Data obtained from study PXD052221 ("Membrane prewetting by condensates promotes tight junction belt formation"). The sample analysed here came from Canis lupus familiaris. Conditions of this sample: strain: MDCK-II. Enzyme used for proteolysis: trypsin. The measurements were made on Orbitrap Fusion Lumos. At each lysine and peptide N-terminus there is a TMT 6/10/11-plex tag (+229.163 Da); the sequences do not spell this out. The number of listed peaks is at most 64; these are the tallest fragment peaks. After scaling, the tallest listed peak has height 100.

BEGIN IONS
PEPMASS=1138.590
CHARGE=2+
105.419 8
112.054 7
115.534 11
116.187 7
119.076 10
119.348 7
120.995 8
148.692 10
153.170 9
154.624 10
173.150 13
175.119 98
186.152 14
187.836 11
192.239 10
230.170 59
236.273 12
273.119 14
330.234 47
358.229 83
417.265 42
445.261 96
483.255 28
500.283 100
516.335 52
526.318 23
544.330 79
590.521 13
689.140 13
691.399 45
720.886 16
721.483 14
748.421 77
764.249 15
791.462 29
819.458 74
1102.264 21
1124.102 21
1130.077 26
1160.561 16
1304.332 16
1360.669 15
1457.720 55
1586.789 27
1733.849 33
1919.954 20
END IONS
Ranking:
#1 QSVFGAPSLSGGTGATEPLDR (very strong)
Elemental formula: C95[13C]4H159N26[15N]O34 | Calculated monoisotopic mass: 2275.1647 Da | Explained intensity: 75% | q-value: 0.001 | Measured neutral mass: 2275.165 Da
Matched peaks:
* 500.283 = y4
* 175.119 = y1
* 445.261 = b2
* 358.229 = b1
* 544.330 = b3
* 748.421 = b5
* 819.458 = b6
* 230.170 = tag ion
* 1457.720 = y15
* 516.335 = a3
* 330.234 = a1
* 691.399 = b4
* 417.265 = a2
* 791.462 = a6
* 483.255 = y4-NH3
* 1130.077 = p-NH3^2
* 526.318 = b3-H2O
* 1160.561 = y12
* 1360.669 = y14
* 273.119 = y2-NH3